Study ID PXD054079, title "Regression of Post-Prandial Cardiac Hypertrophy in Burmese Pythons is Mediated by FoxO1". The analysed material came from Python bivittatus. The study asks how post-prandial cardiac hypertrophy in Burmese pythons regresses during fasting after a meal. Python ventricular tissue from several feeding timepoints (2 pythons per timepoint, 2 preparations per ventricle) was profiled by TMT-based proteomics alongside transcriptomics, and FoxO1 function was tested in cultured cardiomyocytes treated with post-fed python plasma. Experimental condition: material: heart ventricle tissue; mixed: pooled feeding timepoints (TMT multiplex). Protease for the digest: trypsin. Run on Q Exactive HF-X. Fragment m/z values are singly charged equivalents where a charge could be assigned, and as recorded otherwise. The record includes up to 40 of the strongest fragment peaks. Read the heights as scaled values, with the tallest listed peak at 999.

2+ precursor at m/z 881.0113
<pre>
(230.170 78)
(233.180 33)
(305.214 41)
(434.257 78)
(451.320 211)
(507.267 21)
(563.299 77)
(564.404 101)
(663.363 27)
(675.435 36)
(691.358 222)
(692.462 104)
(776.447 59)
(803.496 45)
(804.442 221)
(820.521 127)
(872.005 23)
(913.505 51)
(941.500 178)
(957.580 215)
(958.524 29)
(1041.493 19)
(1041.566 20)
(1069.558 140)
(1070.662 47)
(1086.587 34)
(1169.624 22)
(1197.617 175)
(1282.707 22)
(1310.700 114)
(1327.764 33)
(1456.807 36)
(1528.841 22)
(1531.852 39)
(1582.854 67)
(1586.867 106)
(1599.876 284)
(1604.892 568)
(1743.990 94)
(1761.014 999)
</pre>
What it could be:
* [TMTpro]-EEQIHQQIK[TMTpro] (0.99)
Modifications: a TMTpro tag on the N-terminus and a TMTpro tag on K9
Formula: C65[13C]14H131N17[15N]4O23
Theoretical neutral mass: 1760.0078 Da
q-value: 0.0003
Taxon: Python bivittatus
Measured neutral mass: 1760.008 Da
Interpreted peaks:
mz,ion
451.320,y(1)+
564.404,y(2)+
692.462,y(3)+
820.521,y(4)+
957.580,y(5)+
1070.662,y(6)+
1327.764,y(8)+
434.257,b(1)+
563.299,b(2)+
691.358,b(3)+
804.442,b(4)+
941.500,b(5)+
1069.558,b(6)+
1197.617,b(7)+
1310.700,b(8)+
675.435,y(3)-NH3+
803.496,y(4)-NH3+
663.363,a(3)+
776.447,a(4)+
913.505,a(5)+
1041.566,a(6)+
1169.624,a(7)+
1282.707,a(8)+
872.005,prec-H2O++
1761.014,prec+
507.267,int. QIHQ
305.214,tag ion